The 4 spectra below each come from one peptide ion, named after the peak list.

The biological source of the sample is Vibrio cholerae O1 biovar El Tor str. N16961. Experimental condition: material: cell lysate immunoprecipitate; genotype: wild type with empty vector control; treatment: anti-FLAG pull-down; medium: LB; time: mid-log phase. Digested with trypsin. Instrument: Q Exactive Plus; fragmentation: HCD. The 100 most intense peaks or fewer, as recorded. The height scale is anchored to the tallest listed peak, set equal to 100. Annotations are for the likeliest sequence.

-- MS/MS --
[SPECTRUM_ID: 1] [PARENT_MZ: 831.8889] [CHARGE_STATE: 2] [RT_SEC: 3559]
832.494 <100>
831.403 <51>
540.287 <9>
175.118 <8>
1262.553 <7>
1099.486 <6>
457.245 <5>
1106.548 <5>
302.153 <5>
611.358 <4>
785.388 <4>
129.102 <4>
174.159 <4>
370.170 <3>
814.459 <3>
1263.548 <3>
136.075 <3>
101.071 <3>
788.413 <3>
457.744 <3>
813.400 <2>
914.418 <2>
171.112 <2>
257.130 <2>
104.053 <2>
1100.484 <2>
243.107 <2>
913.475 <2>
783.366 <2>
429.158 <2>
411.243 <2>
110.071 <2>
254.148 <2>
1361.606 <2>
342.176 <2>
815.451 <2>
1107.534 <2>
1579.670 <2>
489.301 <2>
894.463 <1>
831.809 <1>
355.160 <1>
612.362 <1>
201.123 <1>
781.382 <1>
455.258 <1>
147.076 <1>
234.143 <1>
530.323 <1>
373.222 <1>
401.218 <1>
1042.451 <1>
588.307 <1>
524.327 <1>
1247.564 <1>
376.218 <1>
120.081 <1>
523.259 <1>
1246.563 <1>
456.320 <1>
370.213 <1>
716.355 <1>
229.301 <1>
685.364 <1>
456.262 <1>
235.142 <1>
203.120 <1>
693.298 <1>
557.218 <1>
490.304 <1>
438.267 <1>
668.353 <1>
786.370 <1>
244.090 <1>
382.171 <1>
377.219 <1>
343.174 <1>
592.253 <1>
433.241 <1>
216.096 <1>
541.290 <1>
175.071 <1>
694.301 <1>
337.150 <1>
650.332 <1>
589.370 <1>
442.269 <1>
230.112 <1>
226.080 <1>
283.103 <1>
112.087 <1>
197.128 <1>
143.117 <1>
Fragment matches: y1 +R 175.118 | y5 540.287 | y7 +NE 783.366 | y8 +M 914.418 | y9 +Q 1042.451 | y10 +G 1099.486 | y11 +Y 1262.553 | y12 +V 1361.606 | b2 +VA 171.112 | b3 +M 302.153 | b4 +V 401.218 | y5-NH3 523.259 | a2 143.117 | a4 373.222 | Imm-Q 101.071 | Imm-M 104.053 | Imm-R-NH3 112.087 | Imm-Y 136.075 | y5 isotope 541.290 | y10 isotope 1100.484 | y11 isotope 1263.548
Sequence: VAMVYGQMNEPPGNR
Confidence in the match: almost certain
Calculated mass: 1661.7654 Da
Protein match: ATP synthase subunit beta (atpD, Q9KNH5)

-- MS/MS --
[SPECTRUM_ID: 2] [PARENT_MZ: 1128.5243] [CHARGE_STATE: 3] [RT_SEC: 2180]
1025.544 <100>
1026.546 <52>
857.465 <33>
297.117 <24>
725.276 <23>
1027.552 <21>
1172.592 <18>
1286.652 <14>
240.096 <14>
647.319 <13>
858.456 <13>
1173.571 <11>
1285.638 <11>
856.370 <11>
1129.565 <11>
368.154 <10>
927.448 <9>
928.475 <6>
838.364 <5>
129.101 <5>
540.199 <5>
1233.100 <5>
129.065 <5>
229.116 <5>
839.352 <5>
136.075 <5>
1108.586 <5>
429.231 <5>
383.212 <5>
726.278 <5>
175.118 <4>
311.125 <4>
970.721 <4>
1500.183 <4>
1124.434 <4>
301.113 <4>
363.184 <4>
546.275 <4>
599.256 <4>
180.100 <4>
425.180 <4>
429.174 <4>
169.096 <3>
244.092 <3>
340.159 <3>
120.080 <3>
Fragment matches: y1 +R 175.118 | y3 +AH 383.212 | y4 +Y 546.275 | y5 +T 647.319 | y7 +PI 857.465 | y7++ 429.231 | y9 +PA 1025.544 | y10 +M[Oxidation] 1172.592 | b9 856.370 | y10-CH4SO 1108.586 | b2-H2O 240.096 | b3-H2O 297.117 | b4-H2O 368.154 | b5-H2O 425.180 | b6-H2O 540.199 | b8-H2O 725.276 | b9-H2O 838.364 | b9-NH3 839.352 | GA internal 129.065 | PA internal 169.096 | EV internal 229.116 | DQ internal 244.092 | GDQ internal 301.113 | Imm-F 120.080 | Imm-Y 136.075 | b8-H2O isotope 726.278 | y9 isotope 1026.546 | y9 2nd isotope 1027.552
Sequence: EQGAGDQGIMFGYATNETEVLM[Oxidation]PAPITYAHR
Confidence in the match: highly likely
Calculated mass: 3382.5598 Da
Protein match: S-adenosylmethionine synthase (metK, Q9KUP3)

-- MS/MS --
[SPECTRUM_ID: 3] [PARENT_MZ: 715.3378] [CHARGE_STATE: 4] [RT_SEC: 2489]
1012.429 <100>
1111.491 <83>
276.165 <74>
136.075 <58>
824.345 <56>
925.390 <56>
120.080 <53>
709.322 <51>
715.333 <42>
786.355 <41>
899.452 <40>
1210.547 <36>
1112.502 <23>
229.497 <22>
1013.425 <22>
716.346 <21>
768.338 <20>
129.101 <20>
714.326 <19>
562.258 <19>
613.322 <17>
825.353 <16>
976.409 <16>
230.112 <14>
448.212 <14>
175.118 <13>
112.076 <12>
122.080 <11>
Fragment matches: y1 +R 175.118 | y2 +T 276.165 | y4 +GD 448.212 | y5 +N 562.258 | y6 +F 709.322 | y7 +D 824.345 | y8 +T 925.390 | y9 +S 1012.429 | y10 +V 1111.491 | y11 +V 1210.547 | b3 +AAS 230.112 | b9 786.355 | b9-H2O 768.338 | precursor++++ 715.333 | Imm-F 120.080 | Imm-Y 136.075 | y7 isotope 825.353 | y9 isotope 1013.425 | y10 isotope 1112.502
Sequence: AASEGELAGILGYTEDAVVSTDFNGDTR
Confidence in the match: highly likely
Calculated mass: 2857.3254 Da
Protein match: Glyceraldehyde-3-phosphate dehydrogenase (VC_2000, Q9KQJ8)

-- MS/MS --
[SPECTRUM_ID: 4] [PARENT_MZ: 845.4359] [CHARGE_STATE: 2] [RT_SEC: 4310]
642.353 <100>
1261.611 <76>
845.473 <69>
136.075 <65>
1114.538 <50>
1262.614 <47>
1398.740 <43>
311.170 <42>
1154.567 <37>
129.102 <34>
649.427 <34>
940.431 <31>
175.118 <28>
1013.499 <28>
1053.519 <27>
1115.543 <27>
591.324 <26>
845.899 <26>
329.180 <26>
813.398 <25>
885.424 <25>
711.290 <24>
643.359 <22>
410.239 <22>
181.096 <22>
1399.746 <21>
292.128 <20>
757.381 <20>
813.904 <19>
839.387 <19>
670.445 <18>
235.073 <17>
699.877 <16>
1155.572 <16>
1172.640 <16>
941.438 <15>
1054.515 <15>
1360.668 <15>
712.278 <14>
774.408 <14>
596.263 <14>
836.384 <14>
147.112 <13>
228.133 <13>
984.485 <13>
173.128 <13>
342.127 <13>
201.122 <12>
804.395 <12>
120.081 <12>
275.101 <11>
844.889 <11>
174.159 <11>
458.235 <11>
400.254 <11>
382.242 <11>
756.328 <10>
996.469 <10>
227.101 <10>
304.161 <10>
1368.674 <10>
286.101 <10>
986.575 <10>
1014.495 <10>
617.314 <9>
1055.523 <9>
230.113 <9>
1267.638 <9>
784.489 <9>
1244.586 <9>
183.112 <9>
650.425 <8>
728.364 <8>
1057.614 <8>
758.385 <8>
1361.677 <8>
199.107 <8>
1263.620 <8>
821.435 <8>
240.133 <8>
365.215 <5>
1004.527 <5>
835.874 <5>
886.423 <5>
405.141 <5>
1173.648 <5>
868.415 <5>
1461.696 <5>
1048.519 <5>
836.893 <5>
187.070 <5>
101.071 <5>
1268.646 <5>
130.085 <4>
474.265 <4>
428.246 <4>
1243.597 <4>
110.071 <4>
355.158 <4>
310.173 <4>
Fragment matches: y1 +K 147.112 | y6 670.445 | y7 +N 784.489 | y9 +TT 986.575 | y10 +A 1057.614 | y11 +D 1172.640 | y13 +PE 1398.740 | y13++ 699.877 | b2 +YQ 292.128 | y1-H2O 129.102 | y1-NH3 130.085 | b2-NH3 275.101 | PED internal 342.127 | QPE internal 355.158 | Imm-Q 101.071 | Imm-Y 136.075 | y11 isotope 1173.648 | y13 isotope 1399.746
Sequence: YQPEDATTNPSLILK
Confidence in the match: highly likely
Calculated mass: 1688.8621 Da
Protein match: Transaldolase (tal, Q9KLW8)
Likely interfering peptide: AGVTVFTQQDPAGLER [z=2] - y1 175.118 | b3 228.133 | y2 304.161 | b4 329.180 | b5 428.246 | y4 474.265 | y6 642.353 | y7 757.381 | y9 1013.499 | y10 1114.538 | y11 1261.611